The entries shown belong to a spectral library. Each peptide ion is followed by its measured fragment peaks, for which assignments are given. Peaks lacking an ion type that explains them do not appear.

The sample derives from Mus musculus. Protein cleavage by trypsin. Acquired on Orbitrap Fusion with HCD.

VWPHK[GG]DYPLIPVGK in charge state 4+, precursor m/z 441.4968
129.1022 = 21% y1-H2O, 136.0756 = 9% imm(Y), 147.1127 = 14% y1,
159.0915 = 15% imm(W), 169.1335 = 38% internal-PV-CO, 183.1490 = 18% internal-PL-CO,
186.1233 = 12% y2-H2O, 197.1292 = 14% internal-PV, 200.6312 = 39% y4^2,
204.1342 = 74% y2, 211.1436 = 11% internal-PL, 235.1189 = 9% internal-PH,
254.1495 = 11% internal-PVG, 258.1599 = 34% a2, 286.1550 = 24% b2,
303.2027 = 29% y3, 400.2551 = 100% y4, 592.2820 = 7% internal-PHK[GG]D,
755.3458 = 24% internal-PHK[GG]DY, 852.4008 = 12% internal-PHK[GG]DYP, 1040.4980 = 10% b7
Match confidence: 0.99